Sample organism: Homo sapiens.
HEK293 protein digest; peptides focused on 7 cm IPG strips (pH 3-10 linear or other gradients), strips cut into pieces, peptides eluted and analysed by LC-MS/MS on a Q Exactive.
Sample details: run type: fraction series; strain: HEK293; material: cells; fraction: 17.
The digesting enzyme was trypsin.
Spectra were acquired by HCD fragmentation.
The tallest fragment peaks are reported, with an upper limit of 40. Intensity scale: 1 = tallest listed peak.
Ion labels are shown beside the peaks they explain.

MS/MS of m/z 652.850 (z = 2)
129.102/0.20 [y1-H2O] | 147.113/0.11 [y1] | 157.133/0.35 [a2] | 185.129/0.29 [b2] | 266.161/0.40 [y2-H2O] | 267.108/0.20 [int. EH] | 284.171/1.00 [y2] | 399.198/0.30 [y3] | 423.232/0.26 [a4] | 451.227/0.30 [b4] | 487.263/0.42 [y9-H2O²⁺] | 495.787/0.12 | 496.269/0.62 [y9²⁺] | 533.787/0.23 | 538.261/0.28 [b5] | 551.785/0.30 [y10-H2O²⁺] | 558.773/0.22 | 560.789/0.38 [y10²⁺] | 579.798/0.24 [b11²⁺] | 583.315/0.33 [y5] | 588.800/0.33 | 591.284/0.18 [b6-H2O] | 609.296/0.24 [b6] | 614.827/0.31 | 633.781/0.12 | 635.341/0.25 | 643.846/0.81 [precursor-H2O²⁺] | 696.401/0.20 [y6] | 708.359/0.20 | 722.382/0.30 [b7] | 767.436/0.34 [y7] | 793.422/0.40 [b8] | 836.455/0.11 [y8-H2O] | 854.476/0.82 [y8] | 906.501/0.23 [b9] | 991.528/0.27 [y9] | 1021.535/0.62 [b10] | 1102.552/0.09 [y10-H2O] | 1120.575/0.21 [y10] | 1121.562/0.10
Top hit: ALEHSALAIN[Deamidated]HK
Conf.: 99%
Close rivals: none
Modified residues: deamidation on N10
Theoretical neutral mass: 1303.6884 Da
Intensity explained: 85%
Bonds covered: 10 of 11